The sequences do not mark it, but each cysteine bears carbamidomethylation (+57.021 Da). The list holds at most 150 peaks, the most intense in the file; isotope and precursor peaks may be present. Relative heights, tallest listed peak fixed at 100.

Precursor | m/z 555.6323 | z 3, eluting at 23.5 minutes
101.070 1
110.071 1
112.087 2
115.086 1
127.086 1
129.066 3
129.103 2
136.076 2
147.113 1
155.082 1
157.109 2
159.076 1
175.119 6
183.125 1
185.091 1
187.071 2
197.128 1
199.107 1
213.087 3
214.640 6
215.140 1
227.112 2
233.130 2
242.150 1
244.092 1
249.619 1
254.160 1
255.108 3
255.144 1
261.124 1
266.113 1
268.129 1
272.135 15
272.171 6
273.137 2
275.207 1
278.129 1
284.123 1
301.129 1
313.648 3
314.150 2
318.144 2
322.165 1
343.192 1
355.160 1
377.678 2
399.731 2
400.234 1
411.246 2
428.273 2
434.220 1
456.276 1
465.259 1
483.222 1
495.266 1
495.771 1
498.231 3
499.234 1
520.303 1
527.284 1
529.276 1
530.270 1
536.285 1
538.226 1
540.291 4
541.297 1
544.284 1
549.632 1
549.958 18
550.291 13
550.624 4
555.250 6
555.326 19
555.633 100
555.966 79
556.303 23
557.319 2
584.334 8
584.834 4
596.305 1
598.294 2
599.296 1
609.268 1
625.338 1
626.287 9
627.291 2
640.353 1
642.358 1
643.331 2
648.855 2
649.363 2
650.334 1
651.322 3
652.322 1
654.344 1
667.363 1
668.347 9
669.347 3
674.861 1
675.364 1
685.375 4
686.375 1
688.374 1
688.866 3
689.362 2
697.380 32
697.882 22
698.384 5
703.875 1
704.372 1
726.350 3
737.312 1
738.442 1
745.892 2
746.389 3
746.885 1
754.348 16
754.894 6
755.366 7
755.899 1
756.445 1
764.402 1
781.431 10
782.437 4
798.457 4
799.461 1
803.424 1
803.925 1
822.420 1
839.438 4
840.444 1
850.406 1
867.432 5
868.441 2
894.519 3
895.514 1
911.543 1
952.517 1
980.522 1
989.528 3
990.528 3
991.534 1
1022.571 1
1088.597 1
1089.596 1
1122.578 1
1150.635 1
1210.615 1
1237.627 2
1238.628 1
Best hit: RDPEGAQILQERPR, confident
Chemical formula: C69H117N25O23
Bonds covered: 13 of 13
Observed mass: 1663.875 Da
Ions assigned: 555.633 is precursor 3+, 555.966 is precursor 3+ isotope, 697.380 is y12 2+, 556.303 is precursor 3+ 2nd isotope, 697.882 is y12 2+ isotope, 549.958 is precursor-NH3 3+, 754.348 is b7, 272.135 is b2, 550.291 is precursor-NH3 3+ isotope, 781.431 is y6-NH3, 668.347 is y5-NH3, 626.287 is b6, 584.334 is y10 2+, 272.171 is y2, 754.894 is y13 2+, 175.119 is y1, 214.640 is y3 2+, 867.432 is b8, 698.384 is y12 2+ 2nd isotope, 540.291 is y4-NH3, 798.457 is y6, 550.624 is precursor-NH3 3+ 2nd isotope, 839.438 is a8, 584.834 is y10 2+ isotope, 685.375 is y5, 782.437 is y6-NH3 isotope, 688.866 is y12-NH3 2+, 313.648 is b6 2+, 746.389 is b13 2+ isotope, 498.231 is b4, 894.519 is y7-NH3, 255.108 is b2-NH3, 129.066 is int. GA, 726.350 is a7, 669.347 is y5-NH3 isotope, 213.087 is int. DP, 648.855 is y11 2+, 627.291 is b6 isotope, 1237.627 is b11, 689.362 is y12-NH3 2+ isotope, 428.273 is y3, 868.441 is b8 isotope, 745.892 is b13 2+, 598.294 is a6, 399.731 is y6 2+, 557.319 is y4, 112.087 is imm R-NH3, 314.150 is b6 2+ isotope, 187.071 is int. EG, 157.109 is y1-H2O, 411.246 is y3-NH3, 273.137 is b2 isotope, 377.678 is b7 2+, 549.632 is precursor-H2O 3+, 255.144 is y2-NH3, 850.406 is b8-NH3, 456.276 is y7 2+, 980.522 is b9, 911.543 is y7, 746.885 is b13 2+ 2nd isotope, 609.268 is b6-NH3, 215.140 is y3 2+ isotope, 895.514 is y7-NH3 isotope, 541.297 is y4-NH3 isotope, 799.461 is y6 isotope, 686.375 is y5 isotope, 688.374 is y12-H2O 2+, 101.070 is imm Q, 520.303 is y8 2+, 284.123 is int. PEG, 242.150 is int. QI, 840.444 is a8 isotope, 400.234 is y6 2+ isotope, 1238.628 is b11 isotope, 159.076 is int. EG-CO, 343.192 is y5 2+, 266.113 is int. PEG-H2O, 278.129 is b5 2+, 254.160 is y2-H2O, 465.259 is y12 3+, 185.091 is int. DP-CO, 1150.635 is y10-NH3, 355.160 is int. PEGA, 1022.571 is y8-NH3, 667.363 is y5-H2O, 599.296 is a6 isotope, 538.226 is b5-NH3, 434.220 is b8 2+, 952.517 is a9, 483.222 is int. PEGAQ, 596.305 is int. PEGAQI, 499.234 is b4 isotope, 249.619 is b4 2+

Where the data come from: Experimental condition: run type: standard. The method of fragmentation was HCD. Material: synthetic peptides.